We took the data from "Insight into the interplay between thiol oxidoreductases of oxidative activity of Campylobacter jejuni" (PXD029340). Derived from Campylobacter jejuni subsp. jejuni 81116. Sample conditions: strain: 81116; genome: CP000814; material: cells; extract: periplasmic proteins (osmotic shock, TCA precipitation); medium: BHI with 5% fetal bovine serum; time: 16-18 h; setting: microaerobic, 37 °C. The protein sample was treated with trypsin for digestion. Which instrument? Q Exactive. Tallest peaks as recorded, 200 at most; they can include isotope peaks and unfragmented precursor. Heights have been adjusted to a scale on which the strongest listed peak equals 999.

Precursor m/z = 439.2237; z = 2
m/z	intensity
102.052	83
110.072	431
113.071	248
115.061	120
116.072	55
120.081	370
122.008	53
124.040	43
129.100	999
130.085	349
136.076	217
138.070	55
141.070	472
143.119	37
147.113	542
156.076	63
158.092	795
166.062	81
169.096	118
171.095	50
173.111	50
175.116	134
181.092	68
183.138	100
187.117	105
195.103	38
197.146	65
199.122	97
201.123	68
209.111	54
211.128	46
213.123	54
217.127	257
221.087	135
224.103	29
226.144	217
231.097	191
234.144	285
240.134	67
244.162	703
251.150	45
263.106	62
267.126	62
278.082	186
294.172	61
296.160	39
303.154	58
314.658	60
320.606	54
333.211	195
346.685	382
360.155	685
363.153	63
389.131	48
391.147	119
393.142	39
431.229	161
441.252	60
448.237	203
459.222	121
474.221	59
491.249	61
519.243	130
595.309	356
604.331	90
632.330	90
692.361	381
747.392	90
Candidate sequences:
1) NAPFDVSK (99%)
Modified residues: none; Chemical formula: C39H60N10O13; Calculated mass: 876.4341 Da; Share of listed intensity explained: 39%; Backbone bonds with an ion: 6 of 7; Observed mass: 876.433 Da; Order not fixed by the main ion series: N1-A2
What each peak is: immonium F at 120.081, y1-NH3+ at 130.085, y1+ at 147.113, a2+ at 158.092, y2+ at 234.144, y3+ at 333.211, y6++ at 346.685, int PFD at 360.155, y4+ at 448.237, int PFDV at 459.222, y5+ at 595.309, y6+ at 692.361